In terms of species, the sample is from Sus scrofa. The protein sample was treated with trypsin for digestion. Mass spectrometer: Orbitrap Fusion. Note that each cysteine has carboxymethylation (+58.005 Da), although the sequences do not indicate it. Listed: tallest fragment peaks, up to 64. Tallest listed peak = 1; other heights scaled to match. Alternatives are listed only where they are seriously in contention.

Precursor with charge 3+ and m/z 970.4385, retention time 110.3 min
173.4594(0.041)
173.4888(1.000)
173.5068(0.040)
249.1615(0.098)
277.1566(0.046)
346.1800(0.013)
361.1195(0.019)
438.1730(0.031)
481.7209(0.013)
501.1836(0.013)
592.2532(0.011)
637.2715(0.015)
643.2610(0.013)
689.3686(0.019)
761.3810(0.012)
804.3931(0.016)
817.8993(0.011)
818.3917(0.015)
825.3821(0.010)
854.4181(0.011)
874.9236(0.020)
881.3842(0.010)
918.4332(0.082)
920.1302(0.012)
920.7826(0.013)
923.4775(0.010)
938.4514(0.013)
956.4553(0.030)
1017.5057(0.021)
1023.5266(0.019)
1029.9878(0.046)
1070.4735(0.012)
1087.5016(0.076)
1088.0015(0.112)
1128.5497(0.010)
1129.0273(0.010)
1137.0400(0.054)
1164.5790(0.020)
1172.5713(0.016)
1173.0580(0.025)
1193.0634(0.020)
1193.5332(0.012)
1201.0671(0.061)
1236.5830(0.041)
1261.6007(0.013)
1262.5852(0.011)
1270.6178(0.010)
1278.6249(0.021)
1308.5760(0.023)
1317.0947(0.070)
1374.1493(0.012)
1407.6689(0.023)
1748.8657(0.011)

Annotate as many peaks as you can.
  689.3686 y6
  804.3931 y7
  1017.5057 y9
  1164.5790 y10
  1278.6249 y11
  1407.6689 y12
  817.8993 y14(2+)
  874.9236 y15(2+)
  956.4553 y16(2+)
  1029.9878 y17(2+)
  1087.5016 y18(2+)
  1137.0400 y19(2+)
  1201.0671 y21(2+)
  1236.5830 y22(2+)
  1317.0947 y23(2+)
  277.1566 b2
  438.1730 b3
  637.2715 b6
  1261.6007 y11-NH3
  1308.5760 y23-NH3(2+)
  249.1615 a2
  361.1195 int(CAGA)
  1088.0015 y18(2+) 13C

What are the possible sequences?
1. YLCAGAVDFYNNLENFNVDKEAGER (0.98)

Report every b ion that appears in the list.
b2, b3 and b6.